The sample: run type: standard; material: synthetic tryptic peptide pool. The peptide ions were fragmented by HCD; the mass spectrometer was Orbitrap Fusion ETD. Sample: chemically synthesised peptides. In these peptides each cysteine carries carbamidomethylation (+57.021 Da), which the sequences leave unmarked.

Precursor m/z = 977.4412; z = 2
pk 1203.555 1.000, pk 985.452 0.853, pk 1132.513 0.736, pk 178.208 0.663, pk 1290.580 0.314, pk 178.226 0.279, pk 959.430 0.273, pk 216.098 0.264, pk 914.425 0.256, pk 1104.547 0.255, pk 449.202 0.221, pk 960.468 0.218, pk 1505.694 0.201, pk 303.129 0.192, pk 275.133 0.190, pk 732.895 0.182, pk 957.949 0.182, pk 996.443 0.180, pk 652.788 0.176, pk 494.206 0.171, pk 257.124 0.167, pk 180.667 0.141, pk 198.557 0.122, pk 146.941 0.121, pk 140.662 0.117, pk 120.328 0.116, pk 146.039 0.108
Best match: LQREEEEAFASSQSSQGA
Chance of being right: 90%
Modified residues: none | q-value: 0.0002 | Neutral mass: 1952.868 Da | Cleavage: one end was not made by the enzyme
Labelled peaks:
b10	1203.555
b8	985.452
b9	1132.513
b11	1290.580
internal SQ	216.098
b7	914.425
y5	449.202
b13	1505.694
internal SSQ	303.129
y3	275.133
y3-H2O	257.124